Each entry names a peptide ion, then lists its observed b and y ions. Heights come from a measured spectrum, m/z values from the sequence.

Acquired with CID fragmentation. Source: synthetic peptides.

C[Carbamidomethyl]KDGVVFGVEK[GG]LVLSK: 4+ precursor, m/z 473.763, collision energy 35
147.113 2 y1
223.652 2 y4²⁺
234.145 6 y2
267.845 7 y6³⁺
280.628 8 b5²⁺
330.163 27 b6²⁺
343.882 2 y8³⁺
347.229 24 y3
401.263 5 y6²⁺
404.160 19 b3
411.912 41 y10³⁺
432.208 7 b8²⁺
445.224 62 b11³⁺
446.297 25 y4
461.181 4 b4
465.785 17 y7²⁺
481.742 2 b9²⁺
482.919 2 b12³⁺
496.964 2 y13³⁺
515.319 6 y8²⁺
515.941 9 b13³⁺
535.307 3 y14³⁺
543.830 65 y9²⁺
546.263 4 b10²⁺
559.381 7 y5
560.250 43 b5
582.647 1 b15³⁺
617.364 100 y10²⁺
659.318 22 b6
666.898 27 y11²⁺
667.332 46 b11²⁺
716.432 1 y12²⁺
723.874 21 b12²⁺
773.408 4 b13²⁺
801.519 2 y6
806.387 2 b7

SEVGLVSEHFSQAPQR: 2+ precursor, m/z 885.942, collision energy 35
316.150 2 b3
373.172 2 b4
400.230 23 y3
469.733 2 b9²⁺
471.267 21 y4
486.256 13 b5
550.268 1 y9²⁺
585.324 6 b6
593.784 4 y10²⁺
599.326 9 y5
643.318 15 y11²⁺
672.356 2 b7
686.358 45 y6
699.860 7 y12²⁺
728.371 34 y13²⁺
777.905 47 y14²⁺
801.399 3 b8
833.426 43 y7
842.426 3 y15²⁺
938.458 16 b9
970.485 57 y8
1085.526 24 b10
1099.528 25 y9
1172.558 6 b11
1186.560 100 y10
1285.628 34 y11
1300.617 15 b12
1371.654 31 b13
1398.712 2 y12
1455.734 6 y13
1596.765 4 b15

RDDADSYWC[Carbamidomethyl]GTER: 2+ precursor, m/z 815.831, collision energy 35
272.135 5 b2
387.162 25 b3
405.209 1 y3
458.199 7 b4
462.231 3 y4
486.206 1 y7²⁺
573.226 77 b5
587.235 2 y9²⁺
613.730 1 b10²⁺
622.261 3 y5
660.258 5 b6
664.254 2 b11²⁺
728.775 3 b12²⁺
737.781 2 y12²⁺
808.341 5 y6
823.322 3 b7
971.404 5 y7
1009.401 11 b8
1058.436 100 y8
1169.432 6 b9
1173.463 3 y9
1226.453 4 b10
1244.500 32 y10
1327.501 3 b11
1359.527 7 y11
1456.543 11 b12
1474.554 5 y12

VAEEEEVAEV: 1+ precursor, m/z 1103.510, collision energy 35
429.198 1 b4
558.241 3 b5
687.283 15 b6
786.352 38 b7
857.389 45 b8
986.431 100 b9
1004.442 2 y9

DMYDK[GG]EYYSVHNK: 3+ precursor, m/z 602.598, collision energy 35
247.075 9 b2
261.156 5 y2
292.661 1 y5²⁺
374.193 6 y6²⁺
398.215 7 y3
410.138 2 b3
455.725 9 y7²⁺
497.283 4 y4
520.246 16 y8²⁺
525.165 2 b4
530.208 1 b7²⁺
584.315 27 y5
641.315 10 y9²⁺
698.828 39 y10²⁺
747.378 9 y6
773.319 7 b11²⁺
780.360 100 y11²⁺
830.341 2 b12²⁺
896.345 3 b6
910.442 3 y7
1039.484 1 y8
1059.409 3 b7

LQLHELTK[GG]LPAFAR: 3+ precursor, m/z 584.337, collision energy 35
242.150 3 b2
281.161 10 y5²⁺
337.703 1 y6²⁺
393.224 3 y3
458.772 5 y7²⁺
464.262 5 y4
492.293 2 b4
509.296 5 y8²⁺
539.306 15 b8²⁺
561.314 100 y5
565.838 17 y9²⁺
595.848 83 b9²⁺
621.336 4 b5
630.359 1 y10²⁺
644.375 4 b10²⁺
674.398 7 y6
679.893 3 b11²⁺
698.888 2 y11²⁺
734.420 10 b6
753.427 1 b12²⁺
755.430 5 y12²⁺
788.946 1 b13²⁺
819.460 2 y13²⁺
835.467 13 b7
1077.605 1 b8
1190.689 3 b9

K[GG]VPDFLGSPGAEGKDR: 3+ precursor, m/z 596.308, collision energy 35
342.214 11 b2
415.212 5 y8²⁺
458.728 1 y9²⁺
475.262 1 y4
487.239 2 y10²⁺
617.315 6 y12²⁺
675.342 2 y6
723.355 100 y14²⁺
772.889 4 y15²⁺
806.902 1 b15²⁺
829.416 4 y8
958.499 1 b8
973.470 1 y10

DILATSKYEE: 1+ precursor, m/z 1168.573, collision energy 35
342.202 2 b3
413.239 6 b4
440.166 2 y3
514.287 11 b5
568.261 18 y4
601.319 10 b6
655.293 23 y5
729.414 10 b7
756.341 22 y6
827.378 19 y7
892.477 100 b8
940.462 15 y8
1021.520 88 b9
1053.546 25 y9